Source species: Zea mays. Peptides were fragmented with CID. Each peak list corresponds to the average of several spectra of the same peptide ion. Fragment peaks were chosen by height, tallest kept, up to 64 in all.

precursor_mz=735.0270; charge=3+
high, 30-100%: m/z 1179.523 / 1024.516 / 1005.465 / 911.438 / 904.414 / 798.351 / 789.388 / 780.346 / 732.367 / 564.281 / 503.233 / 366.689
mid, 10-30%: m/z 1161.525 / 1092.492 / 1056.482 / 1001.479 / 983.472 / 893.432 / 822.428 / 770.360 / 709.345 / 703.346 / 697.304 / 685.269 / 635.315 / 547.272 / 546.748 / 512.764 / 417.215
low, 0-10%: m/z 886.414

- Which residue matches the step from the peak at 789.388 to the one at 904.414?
  The spacing comes out at 115.026. That corresponds to asparagine (N) with deamidation, residue mass 115.027.

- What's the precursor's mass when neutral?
  The calculation (m/z − 1.00728) × 3 returns 2202.059 Da.

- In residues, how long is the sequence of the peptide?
  21 residues in total.

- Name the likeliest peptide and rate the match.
  TTYGFDILLSSTN(+0.98)GPAFNAGR - 0.99

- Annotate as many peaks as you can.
  - y7++, 366.689
- y4, 417.215
- y10++, 503.233
- y11++, 546.748
- y5, 564.281
- y6, 635.315
- b6, 685.269
- y14++, 703.346
- y7, 732.367
- a7, 770.360
- b7-H2O, 780.346
- y8, 789.388
- b7, 798.351
- b8-H2O, 893.432
- y9, 904.414
- b8, 911.438
- y10, 1005.465
- b9, 1024.516
- y11, 1092.492
- y12, 1179.523

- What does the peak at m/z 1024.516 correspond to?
  The ion b9 accounts for m/z 1024.516: the first 9 residues (TTYGFDILL), charge 1+.

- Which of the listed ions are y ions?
  y4, y5, y6, y7, y8, y9, y10, y11, y12 and y14.

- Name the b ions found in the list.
  b6, b7, b8 and b9.